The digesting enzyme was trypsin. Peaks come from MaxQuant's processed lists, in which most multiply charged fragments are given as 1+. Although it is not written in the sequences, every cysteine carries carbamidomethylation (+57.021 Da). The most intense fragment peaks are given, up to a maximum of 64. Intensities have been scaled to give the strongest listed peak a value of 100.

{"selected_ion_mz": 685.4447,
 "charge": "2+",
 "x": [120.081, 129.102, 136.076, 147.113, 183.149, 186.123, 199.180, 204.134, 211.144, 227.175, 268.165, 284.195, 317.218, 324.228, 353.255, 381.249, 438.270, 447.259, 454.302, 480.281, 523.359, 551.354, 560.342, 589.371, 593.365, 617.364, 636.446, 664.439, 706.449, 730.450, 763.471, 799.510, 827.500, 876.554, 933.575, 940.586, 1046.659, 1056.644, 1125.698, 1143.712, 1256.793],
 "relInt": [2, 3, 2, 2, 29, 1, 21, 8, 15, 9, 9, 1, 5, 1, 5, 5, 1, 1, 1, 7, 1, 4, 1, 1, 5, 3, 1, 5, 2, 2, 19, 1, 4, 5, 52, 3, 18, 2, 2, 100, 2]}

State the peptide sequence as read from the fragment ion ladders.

Precursor m/z 685.4447, charge 2+, neutral mass 1368.875 Da.

y ladder (C-terminus first), start = water + proton (19.018):
y1 147.113: +128.095 = K
y2 204.134: +57.021 = G
y3 317.218: +113.084 = L/I
y4 480.281: +163.063 = Y
y5 593.365: +113.084 = L/I
y6 706.449: +113.084 = L/I
y7 763.471: +57.022 = G
y8 876.554: +113.083 = L/I
y9 933.575: +57.021 = G
y10 1046.659: +113.084 = L/I
y11 1143.712: +97.053 = P
y12 1256.793: +113.081 = L/I
Going from the last y ion to the whole peptide (MH+): 113.09 = L/I

b series, read from the N-terminus, beginning at a proton (1.007):
b2 227.175: +226.168 = perhaps L/I + L/I
b3 324.228: +97.053 = P
b 664.439: +340.211 = residues left unassigned

The matched peptide reads LLPLGLGLLYLGK and has a calculated mass of 1368.874 Da. Note that the steps do not separate L from I.

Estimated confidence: 0.99
Peaks accounted for:
- 129.102: y1-H2O
- 136.076: immonium Y
- 147.113: y1
- 183.149: internal LP-CO
- 186.123: y2-H2O
- 199.180: a2
- 204.134: y2
- 211.144: internal LP
- 227.175: b2
- 268.165: internal PLG
- 284.195: internal LGL
- 317.218: y3
- 324.228: b3
- 381.249: internal LPLG
- 438.270: internal PLGLG
- 447.259: internal GLLY
- 480.281: y4
- 551.354: internal PLGLGL
- 593.365: y5
- 636.446: a7
- 664.439: b7
- 706.449: y6
- 763.471: y7
- 876.554: y8
- 933.575: y9
- 1046.659: y10
- 1143.712: y11
- 1256.793: y12